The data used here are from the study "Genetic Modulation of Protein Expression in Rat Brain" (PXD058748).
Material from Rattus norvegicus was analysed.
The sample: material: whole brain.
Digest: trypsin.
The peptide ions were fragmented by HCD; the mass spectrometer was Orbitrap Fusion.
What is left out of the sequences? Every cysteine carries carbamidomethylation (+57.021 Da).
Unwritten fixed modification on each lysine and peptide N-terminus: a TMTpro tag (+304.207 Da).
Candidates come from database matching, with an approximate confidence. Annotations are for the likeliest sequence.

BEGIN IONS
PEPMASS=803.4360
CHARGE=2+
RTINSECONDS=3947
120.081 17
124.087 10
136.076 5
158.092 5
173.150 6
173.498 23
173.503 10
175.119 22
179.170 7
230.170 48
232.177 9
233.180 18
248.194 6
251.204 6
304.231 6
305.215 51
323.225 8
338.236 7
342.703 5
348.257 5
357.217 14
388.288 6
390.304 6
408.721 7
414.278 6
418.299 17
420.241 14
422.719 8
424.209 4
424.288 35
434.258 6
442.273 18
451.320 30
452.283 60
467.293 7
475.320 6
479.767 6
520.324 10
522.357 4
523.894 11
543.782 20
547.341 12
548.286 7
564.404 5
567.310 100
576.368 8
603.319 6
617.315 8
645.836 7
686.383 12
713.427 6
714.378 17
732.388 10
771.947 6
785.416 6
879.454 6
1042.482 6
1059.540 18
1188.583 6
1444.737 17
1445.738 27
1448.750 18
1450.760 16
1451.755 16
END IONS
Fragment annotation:
  175.119 y(1) +R
  520.324 y(4) +FVV
  1059.540 y(8)
  1188.583 y(9) +E
  418.299 b(1) +L
  547.341 b(2) +E
  543.782 b(6)(2+)
  617.315 b(7)(2+) +F
  158.092 y(1)-NH3
  390.304 a(1)
  120.081 immonium F
  305.215 whole tag
Matches: {"LEHCIEFVVR": "90%"}
Chemical formula: C66[13C]7H117N17[15N]2O19S
Share of listed intensity explained: 21%
Bonds covered: 5 of 9
Protein match: NT-3 growth factor receptor (Ntrk3, Q03351)
Protein's organism: Rattus norvegicus
Observed mass: 1604.857 Da